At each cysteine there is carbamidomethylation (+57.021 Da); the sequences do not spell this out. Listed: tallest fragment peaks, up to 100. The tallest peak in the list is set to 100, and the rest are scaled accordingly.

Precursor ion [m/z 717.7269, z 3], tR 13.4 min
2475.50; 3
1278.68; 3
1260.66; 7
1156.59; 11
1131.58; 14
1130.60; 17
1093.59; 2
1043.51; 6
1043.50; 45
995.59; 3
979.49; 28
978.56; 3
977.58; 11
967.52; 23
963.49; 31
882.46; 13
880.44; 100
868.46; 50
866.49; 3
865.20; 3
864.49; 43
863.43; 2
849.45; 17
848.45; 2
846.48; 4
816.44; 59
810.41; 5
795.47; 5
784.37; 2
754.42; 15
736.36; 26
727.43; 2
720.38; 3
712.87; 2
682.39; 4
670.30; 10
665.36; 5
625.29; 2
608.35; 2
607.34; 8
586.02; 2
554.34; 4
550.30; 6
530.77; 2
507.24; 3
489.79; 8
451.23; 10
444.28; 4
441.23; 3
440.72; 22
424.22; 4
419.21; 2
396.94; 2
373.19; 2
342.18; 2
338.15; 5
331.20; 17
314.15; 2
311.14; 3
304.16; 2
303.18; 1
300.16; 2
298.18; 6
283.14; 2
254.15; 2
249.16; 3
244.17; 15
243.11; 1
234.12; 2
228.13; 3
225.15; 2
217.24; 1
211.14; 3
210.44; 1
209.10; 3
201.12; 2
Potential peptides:
- QNVVLGALSIIYPLYM[Oxidation]GGAR	uncertain
- QNVVIGALSIIYPLYM[Oxidation]GGAR	uncertain
Precursor neutral mass: 2150.159 Da
Peak labels (top candidate): 243.11 [b2]; 303.18 [y3]; 342.18 [b3]; 424.22 [b4-NH3]; 440.72 [y8²⁺]; 507.24 [y5]; 554.34 [b5]; 665.36 [b7-NH3]; 670.30 [y6]; 682.39 [b7]; 795.47 [b8]; 816.44 [y8-CH4SO]; 864.49 [b9-H2O]; 880.44 [y8]; 977.58 [b10-H2O]; 978.56 [b10-NH3]; 995.59 [b10]; 1043.50 [y9]; 1156.59 [y10]

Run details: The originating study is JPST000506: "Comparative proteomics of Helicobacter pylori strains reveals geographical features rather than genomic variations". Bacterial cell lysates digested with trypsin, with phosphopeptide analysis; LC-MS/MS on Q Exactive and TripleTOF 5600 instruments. Sample details: organism: Helicobacter pylori. Protease: trypsin.